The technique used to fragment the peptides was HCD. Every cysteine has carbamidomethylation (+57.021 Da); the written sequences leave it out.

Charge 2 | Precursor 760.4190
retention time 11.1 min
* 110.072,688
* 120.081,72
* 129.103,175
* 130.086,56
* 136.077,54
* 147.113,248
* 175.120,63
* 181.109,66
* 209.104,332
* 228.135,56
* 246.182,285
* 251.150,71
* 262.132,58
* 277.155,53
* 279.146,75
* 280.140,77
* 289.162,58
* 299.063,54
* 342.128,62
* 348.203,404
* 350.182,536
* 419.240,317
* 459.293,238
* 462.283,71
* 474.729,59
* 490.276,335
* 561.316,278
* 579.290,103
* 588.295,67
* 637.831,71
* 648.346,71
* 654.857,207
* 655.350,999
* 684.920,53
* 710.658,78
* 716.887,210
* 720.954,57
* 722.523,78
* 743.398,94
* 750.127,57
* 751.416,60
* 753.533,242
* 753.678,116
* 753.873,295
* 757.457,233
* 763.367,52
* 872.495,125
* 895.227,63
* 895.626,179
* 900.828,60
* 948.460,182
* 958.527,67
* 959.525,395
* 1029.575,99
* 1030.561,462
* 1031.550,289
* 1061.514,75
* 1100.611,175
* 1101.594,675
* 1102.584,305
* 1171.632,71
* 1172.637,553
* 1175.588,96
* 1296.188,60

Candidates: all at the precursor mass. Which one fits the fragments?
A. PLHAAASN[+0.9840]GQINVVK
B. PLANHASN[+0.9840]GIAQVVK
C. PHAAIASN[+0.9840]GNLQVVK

A, which is PLHAAASN[+0.9840]GQINVVK.

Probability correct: 0.99
Fragment assignments:
110.07	imm(H)
129.10	y1-H2O
130.09	y1-NH3
147.11	y1
181.11	HA-CO internal
209.10	HA internal
228.14	IN internal
246.18	y2
251.15	LH internal
280.14	HAA internal
348.20	b3
419.24	b4
459.29	y4
462.28	a5
474.73	b10 2+
490.28	b5
561.32	b6
579.29	b12-H2O 2+
588.30	b12 2+
637.83	b13 2+
648.35	b7
655.35	y13 2+
751.42	prec-H2O 2+
757.46	y7
763.37	b8
872.50	y8
948.46	b10
959.53	y9
1030.56	y10
1101.59	y11
1172.64	y12
1175.59	b12